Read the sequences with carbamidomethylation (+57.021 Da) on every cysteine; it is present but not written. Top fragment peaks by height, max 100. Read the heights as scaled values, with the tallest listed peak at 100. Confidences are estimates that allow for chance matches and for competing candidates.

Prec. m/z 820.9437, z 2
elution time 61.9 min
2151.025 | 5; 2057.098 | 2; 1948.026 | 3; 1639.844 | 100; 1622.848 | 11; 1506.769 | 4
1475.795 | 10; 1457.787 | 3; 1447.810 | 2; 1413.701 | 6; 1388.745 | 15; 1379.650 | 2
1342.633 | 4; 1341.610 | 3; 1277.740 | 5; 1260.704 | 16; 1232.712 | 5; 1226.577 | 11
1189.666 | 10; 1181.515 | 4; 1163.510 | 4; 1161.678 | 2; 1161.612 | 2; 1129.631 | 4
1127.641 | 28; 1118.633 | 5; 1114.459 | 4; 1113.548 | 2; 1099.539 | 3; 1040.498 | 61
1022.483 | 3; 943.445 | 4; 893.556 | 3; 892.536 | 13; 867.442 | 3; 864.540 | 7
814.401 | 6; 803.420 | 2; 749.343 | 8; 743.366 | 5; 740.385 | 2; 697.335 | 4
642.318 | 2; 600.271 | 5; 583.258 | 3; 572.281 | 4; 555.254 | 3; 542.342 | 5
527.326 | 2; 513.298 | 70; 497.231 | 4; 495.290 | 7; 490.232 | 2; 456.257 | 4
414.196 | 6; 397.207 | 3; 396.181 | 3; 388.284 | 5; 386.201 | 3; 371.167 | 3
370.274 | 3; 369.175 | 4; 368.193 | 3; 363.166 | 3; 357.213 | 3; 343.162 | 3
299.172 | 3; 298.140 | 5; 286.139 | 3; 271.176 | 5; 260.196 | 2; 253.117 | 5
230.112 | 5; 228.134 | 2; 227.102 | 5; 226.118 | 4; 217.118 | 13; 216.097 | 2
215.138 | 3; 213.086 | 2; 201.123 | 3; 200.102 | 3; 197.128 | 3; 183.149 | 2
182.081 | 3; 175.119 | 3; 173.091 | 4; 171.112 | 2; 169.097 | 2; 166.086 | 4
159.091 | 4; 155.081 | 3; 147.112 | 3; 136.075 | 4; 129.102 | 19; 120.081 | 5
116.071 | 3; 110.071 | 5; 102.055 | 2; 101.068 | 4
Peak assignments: 166.086 is y1 +F | 253.117 is y2 +S | 749.343 is y7 | 1099.539 is y11 | 1413.701 is y14 +ASR | 542.342 is b5 | 892.536 is b9 | 1118.633 is b11 +PE | 1189.666 is b12 +A | 1260.704 is b13 +A | 1388.745 is b14 +Q | 1475.795 is b15 +S | 363.166 is y3-H2O | 1457.787 is b15-H2O | 864.540 is a9 | 1161.678 is a12 | 1232.712 is a13 | 102.055 is Imm-E | 120.081 is Imm-F
Peptide: KVASRPGPVPEAAQSF
Confidence: confident
Modified residues: none
Theoretical neutral mass: 1639.8682 Da
Precursor error: +2.8 ppm
Backbone bonds with an ion: 8 of 15
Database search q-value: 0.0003
From protein: Myosin-14 (Myh14, Q6URW6)

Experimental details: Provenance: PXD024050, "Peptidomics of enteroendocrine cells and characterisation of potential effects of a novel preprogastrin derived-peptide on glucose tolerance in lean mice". The sample originates from Mus musculus. Peptidomics of mouse enteroendocrine cells (FACS-purified NeuroD1/YFP-positive cells), gastrointestinal tissue and primary intestinal culture supernatants to identify novel gut-derived peptides. Designs include regional comparison along the gut, basal versus forskolin/IBMX/glucose-stimulated secretion, and lean versus high fat diet-fed mice. Selected candidate peptides were then tested in vivo for effects on glucose tolerance. Peptides analyzed as is, no protease digest. The data come from Q Exactive.